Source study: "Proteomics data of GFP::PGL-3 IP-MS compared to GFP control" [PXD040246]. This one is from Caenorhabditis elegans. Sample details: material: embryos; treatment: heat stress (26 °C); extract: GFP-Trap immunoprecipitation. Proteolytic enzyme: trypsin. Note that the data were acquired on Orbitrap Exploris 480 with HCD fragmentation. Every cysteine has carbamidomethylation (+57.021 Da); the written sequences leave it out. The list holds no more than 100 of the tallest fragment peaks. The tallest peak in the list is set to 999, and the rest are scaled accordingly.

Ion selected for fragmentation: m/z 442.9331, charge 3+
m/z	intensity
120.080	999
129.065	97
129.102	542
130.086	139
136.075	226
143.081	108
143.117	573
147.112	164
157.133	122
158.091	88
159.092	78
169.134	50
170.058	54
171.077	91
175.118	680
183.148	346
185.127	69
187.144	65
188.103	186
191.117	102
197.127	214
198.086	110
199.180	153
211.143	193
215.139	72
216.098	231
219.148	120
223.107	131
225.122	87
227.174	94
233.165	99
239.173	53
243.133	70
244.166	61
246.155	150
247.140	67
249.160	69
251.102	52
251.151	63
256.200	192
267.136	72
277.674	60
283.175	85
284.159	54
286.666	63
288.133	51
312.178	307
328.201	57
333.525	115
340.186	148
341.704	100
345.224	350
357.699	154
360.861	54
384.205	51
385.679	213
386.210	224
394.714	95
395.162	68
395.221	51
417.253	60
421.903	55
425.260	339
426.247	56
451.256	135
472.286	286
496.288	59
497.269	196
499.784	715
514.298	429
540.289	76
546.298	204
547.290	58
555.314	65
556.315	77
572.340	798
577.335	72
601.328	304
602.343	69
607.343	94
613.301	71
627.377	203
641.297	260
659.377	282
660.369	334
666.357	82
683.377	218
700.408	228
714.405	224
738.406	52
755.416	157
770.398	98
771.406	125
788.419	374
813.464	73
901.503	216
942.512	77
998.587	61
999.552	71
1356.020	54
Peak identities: 572.340 (y5) | 499.784 (y9²⁺) | 175.118 (y1) | 514.298 (b5) | 345.224 (y3) | 700.408 (y6) | 683.377 (y6-NH3) | 627.377 (b6) | 497.269 (b5-NH3) | 246.155 (y2) | 333.525 (y9³⁺) | 158.091 (y1-NH3) | 555.314 (y5-NH3) | 998.587 (y9) | 496.288 (b5-H2O) | 328.201 (y3-NH3) | 738.406 (b7-NH3)
Call: KSLNALQQVVAR
Reliability: 0.99
Modifications: none | Theoretical neutral mass: 1325.7779 Da | Matched intensity: 26% | Neutral mass: 1325.777 Da | Stretches of unproven order: K1-L3, N4-A5, Q8-V9